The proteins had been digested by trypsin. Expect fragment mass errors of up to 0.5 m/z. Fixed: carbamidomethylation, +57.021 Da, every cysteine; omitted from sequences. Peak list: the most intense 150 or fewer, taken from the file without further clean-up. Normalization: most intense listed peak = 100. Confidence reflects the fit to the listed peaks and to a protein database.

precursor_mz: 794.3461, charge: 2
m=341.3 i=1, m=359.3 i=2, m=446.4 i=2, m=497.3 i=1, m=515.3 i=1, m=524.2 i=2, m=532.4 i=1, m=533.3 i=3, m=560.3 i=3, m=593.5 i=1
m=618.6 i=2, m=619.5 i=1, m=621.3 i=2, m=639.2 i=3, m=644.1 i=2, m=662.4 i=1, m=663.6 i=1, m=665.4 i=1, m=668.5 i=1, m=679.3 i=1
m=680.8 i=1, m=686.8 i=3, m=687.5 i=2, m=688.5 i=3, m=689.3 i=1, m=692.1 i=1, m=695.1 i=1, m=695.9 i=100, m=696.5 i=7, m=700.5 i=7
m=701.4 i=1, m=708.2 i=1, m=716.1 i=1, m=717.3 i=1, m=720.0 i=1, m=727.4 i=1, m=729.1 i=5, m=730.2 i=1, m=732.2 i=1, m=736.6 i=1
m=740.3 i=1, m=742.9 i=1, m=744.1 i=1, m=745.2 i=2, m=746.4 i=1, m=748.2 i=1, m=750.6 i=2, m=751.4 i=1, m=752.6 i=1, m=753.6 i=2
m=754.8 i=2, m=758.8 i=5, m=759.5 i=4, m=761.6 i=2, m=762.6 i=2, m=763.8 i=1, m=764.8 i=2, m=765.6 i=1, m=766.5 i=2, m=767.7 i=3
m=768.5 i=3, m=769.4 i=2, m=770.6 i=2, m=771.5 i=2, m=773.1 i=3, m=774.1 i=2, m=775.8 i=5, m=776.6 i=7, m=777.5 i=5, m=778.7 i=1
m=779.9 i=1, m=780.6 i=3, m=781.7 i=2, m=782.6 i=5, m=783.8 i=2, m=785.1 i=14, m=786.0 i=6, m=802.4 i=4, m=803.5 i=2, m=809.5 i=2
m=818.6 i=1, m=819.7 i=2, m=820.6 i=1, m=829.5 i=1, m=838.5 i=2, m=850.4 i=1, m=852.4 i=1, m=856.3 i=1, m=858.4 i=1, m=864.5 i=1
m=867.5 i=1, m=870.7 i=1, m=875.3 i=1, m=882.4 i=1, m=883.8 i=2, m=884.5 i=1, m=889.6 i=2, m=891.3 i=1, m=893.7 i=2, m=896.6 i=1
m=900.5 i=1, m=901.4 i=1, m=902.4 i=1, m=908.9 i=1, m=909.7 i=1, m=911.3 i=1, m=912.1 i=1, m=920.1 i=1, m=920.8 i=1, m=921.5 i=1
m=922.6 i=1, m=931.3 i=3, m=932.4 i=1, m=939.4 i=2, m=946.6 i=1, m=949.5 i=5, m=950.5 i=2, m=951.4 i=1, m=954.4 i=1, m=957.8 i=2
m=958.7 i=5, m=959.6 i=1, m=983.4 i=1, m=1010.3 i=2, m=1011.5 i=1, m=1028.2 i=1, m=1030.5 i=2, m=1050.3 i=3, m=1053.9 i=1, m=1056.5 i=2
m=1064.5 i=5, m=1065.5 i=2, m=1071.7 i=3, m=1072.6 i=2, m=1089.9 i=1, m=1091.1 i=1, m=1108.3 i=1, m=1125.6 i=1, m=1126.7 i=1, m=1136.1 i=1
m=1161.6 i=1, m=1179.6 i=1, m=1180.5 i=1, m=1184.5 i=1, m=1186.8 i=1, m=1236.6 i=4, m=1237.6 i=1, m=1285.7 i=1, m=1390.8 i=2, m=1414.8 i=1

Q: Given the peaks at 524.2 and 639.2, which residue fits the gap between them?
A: Gap 115.0: aspartate (D), residue mass 115.0.

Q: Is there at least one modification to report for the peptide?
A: The answer is no.

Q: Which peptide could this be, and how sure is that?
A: {"MGYGDDFNQNSIAR": "99%"}

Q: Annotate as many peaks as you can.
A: y3 359.3; y4 446.4; b5 524.2; y5 560.3; b6-18 621.3; b6 639.2; y6 688.5; y6 M+1 689.3; y12^2 700.5; precursor-18^2 785.1; y7 802.4; y7 M+1 803.5; y8 949.5; y8 M+1 950.5; y9 1064.5; y9 M+1 1065.5; y11 1236.6; y11 M+1 1237.6

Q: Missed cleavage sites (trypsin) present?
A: Count: 0.

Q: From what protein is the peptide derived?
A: Peroxisomal membrane protein PEX13 (CGI_10015570, K1PNM8), residues 130 to 143.